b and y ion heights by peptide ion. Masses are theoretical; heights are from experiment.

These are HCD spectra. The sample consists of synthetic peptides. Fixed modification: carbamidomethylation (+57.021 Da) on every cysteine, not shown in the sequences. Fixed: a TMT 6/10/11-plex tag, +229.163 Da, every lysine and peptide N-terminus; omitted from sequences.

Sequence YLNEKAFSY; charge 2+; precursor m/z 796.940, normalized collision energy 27
- 269.113 <40> y2+
- 393.234 <350> b1+
- 506.318 <210> b2+
- 553.834 <290> b5++
- 589.353 <500> b6++
- 620.361 <100> b3+
- 662.887 <999> b7++
- 706.403 <719> b8++
- 749.403 <230> b4+
- 844.477 <220> y5+
- 973.519 <80> y6+
- 1087.562 <240> y7+
- 1200.646 <270> y8+

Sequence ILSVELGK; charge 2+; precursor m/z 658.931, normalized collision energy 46
- 343.254 <999> b1+
- 376.276 <250> y1+
- 433.297 <460> y2+
- 456.338 <470> b2+
- 543.370 <569> b3+
- 546.381 <300> y3+
- 642.439 <150> b4+
- 675.424 <170> y4+
- 771.481 <260> b5+
- 774.492 <60> y5+
- 861.524 <100> y6+
- 884.565 <30> b6+
- 941.587 <10> b7+
- 974.608 <80> y7+

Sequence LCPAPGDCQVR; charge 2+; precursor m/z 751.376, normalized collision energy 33
- 175.119 <400> y1+
- 274.187 <50> y2+
- 343.254 <959> b1+
- 402.246 <40> y3+
- 416.193 <80> y7++
- 451.711 <20> y8++
- 500.237 <10> y9++
- 503.285 <939> b2+
- 562.277 <999> y4+
- 580.253 <60> y10++
- 600.338 <40> b3+
- 671.375 <579> b4+
- 677.304 <20> y5+
- 734.325 <30> y6+
- 831.378 <260> y7+
- 902.415 <50> y8+
- 940.476 <300> b7+
- 999.468 <509> y9+
- 1100.507 <30> b8+
- 1159.498 <270> y10+
- 1228.565 <40> b9+
- 1327.634 <30> b10+

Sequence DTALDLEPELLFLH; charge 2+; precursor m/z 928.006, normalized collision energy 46
- 156.077 <899> y1+
- 269.161 <150> y2+
- 345.197 <160> b1+
- 416.229 <30> y3+
- 446.245 <140> b2+
- 499.271 <20> y8++
- 517.282 <260> b3+
- 630.366 <180> b4+
- 745.393 <999> b5+
- 858.477 <270> b6+
- 987.520 <480> b7+
- 1084.572 <30> b8+
- 1213.615 <90> b9+
- 1326.699 <10> b10+

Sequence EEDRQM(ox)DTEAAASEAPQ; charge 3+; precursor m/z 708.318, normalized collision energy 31
- 147.076 <130> y1+
- 244.129 <999> y2+
- 315.166 <50> y3+
- 488.255 <10> b2+
- 575.256 <30> b7++
- 603.282 <20> b3+
- 690.301 <50> b9++
- 725.820 <70> b10++
- 761.338 <140> b11++
- 796.857 <170> b12++
- 840.373 <100> b13++
- 873.395 <130> y9+
- 904.894 <420> b14++
- 940.412 <370> b15++

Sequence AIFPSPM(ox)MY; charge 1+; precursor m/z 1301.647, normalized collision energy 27
- 301.207 <90> b1+
- 414.291 <300> b2+
- 557.210 <250> y4+
- 561.360 <999> b3+
- 644.242 <30> y5+
- 658.413 <60> b4+
- 741.295 <360> y6+
- 745.445 <569> b5+
- 888.363 <220> y7+
- 989.533 <70> b7+
- 1001.447 <40> y8+
- 1120.573 <140> b8+

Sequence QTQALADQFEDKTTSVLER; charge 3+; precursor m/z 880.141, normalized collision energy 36
- 120.081 <214> imm F
- 175.119 <999> y1+
- 358.229 <571> b1+
- 459.276 <214> b2+
- 516.314 <71> y4+
- 581.853 <928> y8++
- 587.335 <428> b3+
- 603.346 <71> y5+
- 639.367 <214> y9++
- 658.372 <642> b4+
- 704.394 <214> y6+
- 771.456 <428> b5+
- 777.422 <143> y11++
- 805.441 <214> y7+
- 841.452 <500> y12++
- 842.493 <285> b6+
- 898.965 <71> y13++
- 917.491 <71> b12++
- 934.484 <143> y14++
- 957.520 <642> b7+
- 991.026 <71> y15++
- 1018.539 <71> b14++
- 1026.544 <143> y16++
- 1062.055 <143> b15++
- 1085.579 <214> b8+
- 1090.573 <71> y17++
- 1141.097 <143> y18++
- 1162.699 <143> y8+
- 1232.647 <357> b9+
- 1406.769 <71> y10+
- 1476.717 <143> b11+

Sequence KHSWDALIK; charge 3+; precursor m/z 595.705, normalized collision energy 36
- 294.218 <80> b1++
- 362.747 <190> b2++
- 376.276 <529> y1+
- 406.263 <270> b3++
- 489.360 <340> y2+
- 499.303 <110> b4++
- 531.313 <30> y7++
- 556.816 <999> b5++
- 587.428 <90> b1+
- 592.335 <400> b6++
- 599.843 <20> y8++
- 602.444 <160> y3+
- 648.877 <360> b7++
- 673.481 <440> y4+
- 705.419 <150> b8++
- 724.487 <30> b2+
- 788.508 <200> y5+
- 974.587 <130> y6+
- 1061.619 <130> y7+
- 1112.625 <70> b5+
- 1183.662 <30> b6+
- 1198.678 <70> y8+
- 1296.746 <30> b7+
- 1409.831 <20> b8+

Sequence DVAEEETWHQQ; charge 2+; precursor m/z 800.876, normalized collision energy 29
- 147.076 <20> y1+
- 275.135 <220> y2+
- 345.197 <260> b1+
- 412.194 <729> y3+
- 444.266 <160> b2+
- 515.303 <170> b3+
- 598.273 <110> y4+
- 644.345 <270> b4+
- 663.812 <579> b9++
- 699.321 <70> y5+
- 727.841 <999> b10++
- 773.388 <330> b5+
- 828.363 <30> y6+
- 902.430 <480> b6+
- 957.406 <20> y7+
- 1003.478 <949> b7+
- 1157.486 <40> y9+
- 1189.557 <490> b8+
- 1256.554 <20> y10+
- 1326.616 <110> b9+

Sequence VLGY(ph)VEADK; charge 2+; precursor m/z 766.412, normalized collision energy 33
- 329.239 <849> b1+
- 376.276 <999> y1+
- 442.323 <420> b2+
- 491.303 <140> y2+
- 499.344 <130> b3+
- 562.340 <230> y3+
- 602.297 <20> y8++
- 691.382 <150> y4+
- 742.374 <150> b4+
- 790.451 <110> y5+
- 841.442 <70> b5+
- 970.485 <140> b6+
- 1033.480 <60> y6+
- 1041.522 <70> b7+
- 1090.502 <270> y7+
- 1156.549 <390> b8+
- 1203.586 <350> y8+

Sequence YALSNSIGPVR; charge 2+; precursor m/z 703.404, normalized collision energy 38
- 175.119 <989> y1+
- 271.176 <40> y5++
- 274.187 <20> y2+
- 371.240 <160> y3+
- 393.234 <999> b1+
- 428.262 <330> y4+
- 464.271 <809> b2+
- 541.346 <130> y5+
- 577.355 <470> b3+
- 628.378 <130> y6+
- 664.387 <240> b4+
- 742.421 <120> y7+
- 778.430 <330> b5+
- 829.453 <360> y8+
- 865.462 <629> b6+
- 942.537 <310> y9+
- 978.546 <180> b7+
- 1013.574 <589> y10+
- 1035.567 <320> b8+
- 1132.620 <10> b9+

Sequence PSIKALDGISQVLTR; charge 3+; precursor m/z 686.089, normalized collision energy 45
- 175.119 <470> y1+
- 276.167 <100> y2+
- 327.223 <20> b1+
- 389.251 <80> y3+
- 414.255 <210> b2+
- 442.802 <200> b4++
- 478.321 <140> b5++
- 488.319 <70> y4+
- 527.339 <130> b3+
- 534.863 <90> b6++
- 592.376 <430> b7++
- 616.378 <40> y5+
- 620.887 <410> b8++
- 677.429 <150> b9++
- 703.410 <120> y6+
- 720.945 <90> b10++
- 765.464 <40> y12++
- 784.974 <90> b11++
- 816.494 <30> y7+
- 822.006 <10> y13++
- 834.508 <10> b12++
- 865.522 <10> y14++
- 873.515 <999> y8+
- 884.597 <30> b4+
- 941.574 <30> b14++
- 988.542 <140> y9+
- 1101.626 <80> y10+
- 1172.663 <170> y11+
- 1183.745 <30> b7+
- 1240.767 <20> b8+
- 1529.921 <20> y12+
- 1730.037 <20> y14+

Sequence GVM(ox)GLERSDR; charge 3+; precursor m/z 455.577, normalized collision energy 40
- 175.119 <999> y1+
- 267.143 <250> y4++
- 287.192 <280> b1+
- 290.146 <90> y2+
- 331.664 <40> y5++
- 377.178 <300> y3+
- 386.260 <529> b2+
- 388.206 <20> y6++
- 416.717 <150> y7++
- 533.295 <50> b3+
- 590.317 <120> b4+
- 595.805 <10> b9++
- 832.444 <20> b6+